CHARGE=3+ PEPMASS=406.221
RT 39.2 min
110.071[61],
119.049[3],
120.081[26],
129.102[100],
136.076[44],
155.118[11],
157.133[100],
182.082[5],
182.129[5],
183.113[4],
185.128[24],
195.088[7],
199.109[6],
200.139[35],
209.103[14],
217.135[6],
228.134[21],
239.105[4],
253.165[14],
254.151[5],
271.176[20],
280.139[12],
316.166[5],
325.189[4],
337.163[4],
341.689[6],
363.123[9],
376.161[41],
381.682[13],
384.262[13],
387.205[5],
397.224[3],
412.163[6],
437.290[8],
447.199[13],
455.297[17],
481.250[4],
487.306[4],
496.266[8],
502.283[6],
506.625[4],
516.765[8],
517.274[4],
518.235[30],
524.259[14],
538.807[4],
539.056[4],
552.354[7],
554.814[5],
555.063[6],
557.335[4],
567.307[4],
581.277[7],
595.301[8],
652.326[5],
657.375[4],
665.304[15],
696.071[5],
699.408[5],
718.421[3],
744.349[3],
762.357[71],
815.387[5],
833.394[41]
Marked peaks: 110.07 -> imm. H; 120.08 -> imm. F; 136.08 -> imm. Y; 157.13 -> a2; 182.08 -> y1; 185.13 -> b2; 195.09 -> int(HG); 200.14 -> int(AK); 209.10 -> int(AH); 239.11 -> y2; 271.18 -> int(AKA); 280.14 -> int(AAH); 316.17 -> int(APF); 337.16 -> int(AAHG); 376.16 -> y3; 381.68 -> y7(2+); 384.26 -> b4; 387.21 -> int(APFA); 437.29 -> b5-H2O; 447.20 -> y4; 455.30 -> b5; 481.25 -> y9(2+); 516.77 -> y10(2+); 518.24 -> y5; 524.26 -> int(PFAAH); 552.35 -> b6; 665.30 -> y6; 762.36 -> y7; 833.39 -> y8
Rank 1: ALAKAPFAAHGY (0.99)
PTMs: none | Elemental formula: C58H85N15O14 | Matched intensity: 69% | Backbone bonds with an ion: 10 of 11 | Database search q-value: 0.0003 | Precursor neutral mass: 1215.641 Da | Order taken from the database: A1-L2

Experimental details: Organisms in this study: Escherichia coli and Homo sapiens. Sample details: strain: A549; material: cells. Data were acquired on peptides that had not been treated with a protease. The measurements used Orbitrap Exploris 480 as the mass spectrometer and HCD for fragmentation.